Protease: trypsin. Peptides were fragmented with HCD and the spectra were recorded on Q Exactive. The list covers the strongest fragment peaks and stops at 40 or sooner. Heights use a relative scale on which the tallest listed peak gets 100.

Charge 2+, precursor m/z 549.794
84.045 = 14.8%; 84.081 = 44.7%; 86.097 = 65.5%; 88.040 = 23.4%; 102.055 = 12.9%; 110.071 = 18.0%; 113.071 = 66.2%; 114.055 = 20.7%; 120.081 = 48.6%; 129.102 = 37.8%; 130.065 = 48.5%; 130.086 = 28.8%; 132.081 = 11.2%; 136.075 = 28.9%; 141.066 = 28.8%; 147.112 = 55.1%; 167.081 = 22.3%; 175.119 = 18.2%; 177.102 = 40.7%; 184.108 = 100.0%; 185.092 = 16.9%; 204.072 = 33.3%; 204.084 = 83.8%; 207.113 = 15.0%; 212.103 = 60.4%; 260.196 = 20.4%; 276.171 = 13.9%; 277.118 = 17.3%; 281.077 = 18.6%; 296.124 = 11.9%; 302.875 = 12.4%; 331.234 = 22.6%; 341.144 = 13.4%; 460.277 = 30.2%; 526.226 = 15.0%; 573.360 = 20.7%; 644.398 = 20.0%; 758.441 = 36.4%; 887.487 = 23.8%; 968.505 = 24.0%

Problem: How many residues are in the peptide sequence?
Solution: Residue count: 10.

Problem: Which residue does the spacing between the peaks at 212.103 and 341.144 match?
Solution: The observed gap, 129.041, agrees with the residue mass of glutamate (E), 129.043.

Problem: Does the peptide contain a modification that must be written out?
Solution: Yes, the following: an acetaldehyde adduct on the N-terminus.

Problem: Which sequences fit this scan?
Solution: {"(+26.02)-NAENAIEALK": "90%"}

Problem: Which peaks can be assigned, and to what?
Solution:
imm(E-H2O): 84.045
imm(K-NH3): 84.081
imm(L/I): 86.097
imm(E): 102.055
a(1): 113.071
y(1)-H2O: 129.102
y(1)-NH3: 130.086
b(1): 141.066
y(1): 147.112
a(2): 184.108
b(2): 212.103
y(2): 260.196
y(3): 331.234
b(3): 341.144
y(4): 460.277
b(5): 526.226
y(5): 573.360
y(6): 644.398
y(7): 758.441
y(8): 887.487

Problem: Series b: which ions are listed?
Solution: b1, b2, b3 and b5.

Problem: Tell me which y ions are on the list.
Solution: y1, y2, y3, y4, y5, y6, y7 and y8.

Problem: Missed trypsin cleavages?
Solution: No, none.